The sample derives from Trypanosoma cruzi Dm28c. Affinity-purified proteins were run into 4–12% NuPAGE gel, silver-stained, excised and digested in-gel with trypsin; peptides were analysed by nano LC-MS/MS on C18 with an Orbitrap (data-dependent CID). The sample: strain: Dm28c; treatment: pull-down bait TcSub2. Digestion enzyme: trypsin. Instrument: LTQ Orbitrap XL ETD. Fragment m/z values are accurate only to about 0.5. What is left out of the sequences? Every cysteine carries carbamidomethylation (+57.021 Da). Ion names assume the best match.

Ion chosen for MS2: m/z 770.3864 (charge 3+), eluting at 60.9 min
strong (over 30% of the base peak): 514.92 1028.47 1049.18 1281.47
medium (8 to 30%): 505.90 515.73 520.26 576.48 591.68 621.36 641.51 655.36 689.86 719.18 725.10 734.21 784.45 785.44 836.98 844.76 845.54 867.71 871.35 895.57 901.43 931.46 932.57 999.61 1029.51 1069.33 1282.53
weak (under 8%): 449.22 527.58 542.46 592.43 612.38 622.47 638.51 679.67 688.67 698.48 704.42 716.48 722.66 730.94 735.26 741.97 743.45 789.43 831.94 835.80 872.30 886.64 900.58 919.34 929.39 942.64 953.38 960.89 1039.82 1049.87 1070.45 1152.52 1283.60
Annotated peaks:
520.26  y4
621.36  y5
784.45  y6
931.46  y7
1028.47  y8
514.92  y8(2+)
999.61  y17(2+)
1049.18  y18(2+)
655.36  b6
1152.52  b11
1281.47  b12
641.51  b12(2+)
689.86  b13(2+)
844.76  b15(2+)
895.57  b16(2+)
835.80  b15-H2O(2+)
622.47  y5 13C
785.44  y6 13C
932.57  y7 13C
1029.51  y8 13C
1282.53  b12 13C
Ranking: {"LVVVDEHSSDAEPFYTFVVR": "90%"}
Formula: C106H157N25O33 | Calculated mass: 2308.1376 Da | Explained intensity: 61% | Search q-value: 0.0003 | Protein match: U5 small nuclear ribonucleoprotein component (TCDM_06669, V5AW74) | Protein's organism: Trypanosoma cruzi | Observed mass: 2308.137 Da | Residues whose order the peaks leave open: L1-V2, V4-E6, H7-A11, F17-R20